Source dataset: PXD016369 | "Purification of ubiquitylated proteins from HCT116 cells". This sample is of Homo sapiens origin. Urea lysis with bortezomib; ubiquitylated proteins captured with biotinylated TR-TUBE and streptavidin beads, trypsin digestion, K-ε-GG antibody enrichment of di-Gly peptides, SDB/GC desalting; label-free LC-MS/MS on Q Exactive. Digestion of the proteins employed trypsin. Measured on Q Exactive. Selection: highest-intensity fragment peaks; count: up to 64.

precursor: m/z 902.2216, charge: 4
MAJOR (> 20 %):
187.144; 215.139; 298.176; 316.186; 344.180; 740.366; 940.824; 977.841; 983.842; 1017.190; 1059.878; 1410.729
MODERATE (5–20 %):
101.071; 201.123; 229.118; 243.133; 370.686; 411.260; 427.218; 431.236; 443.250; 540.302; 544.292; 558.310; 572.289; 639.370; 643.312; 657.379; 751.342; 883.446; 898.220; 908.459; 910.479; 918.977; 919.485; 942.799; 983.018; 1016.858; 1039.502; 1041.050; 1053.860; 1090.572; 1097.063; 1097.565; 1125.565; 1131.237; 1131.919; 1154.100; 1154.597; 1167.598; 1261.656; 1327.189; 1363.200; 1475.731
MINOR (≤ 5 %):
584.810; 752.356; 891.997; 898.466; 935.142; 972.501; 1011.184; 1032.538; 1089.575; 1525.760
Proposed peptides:
1. TITLEVEPSDTIENVKAK[GG]IQDKEGIPPDQQR, probability 80%
2. TITLEVEPSDTIENVKAKIQDK[GG]EGIPPDQQR, probability 20%
Same sequence; the site is what is uncertain.
Precursor neutral mass: 3604.857 Da
Assigned peaks (top candidate):
mz,ion
101.071,Q immonium
187.144,a2
201.123,int. EV-CO
215.139,b2
229.118,int. EV
243.133,int. LE
298.176,b3-H2O
316.186,b3
344.180,int. TLE
370.686,y6++
411.260,b4-H2O
431.236,y3
443.250,int. TLEV
540.302,b5-H2O
558.310,b5
639.370,b6-H2O
643.312,y5
657.379,b6
740.366,y6
883.446,y14++
908.459,y23+++
910.479,y8
918.977,y15++
919.485,y15++ 13C
940.824,y24+++
983.018,y16++
983.842,y25+++
1016.858,y26+++
1017.190,y26+++ 13C
1039.502,y9
1059.878,y27+++
1089.575,y18++
1097.565,y28+++
1131.237,y29+++
1154.100,y19++
1154.597,y19++ 13C
1167.598,y10
1410.729,y24++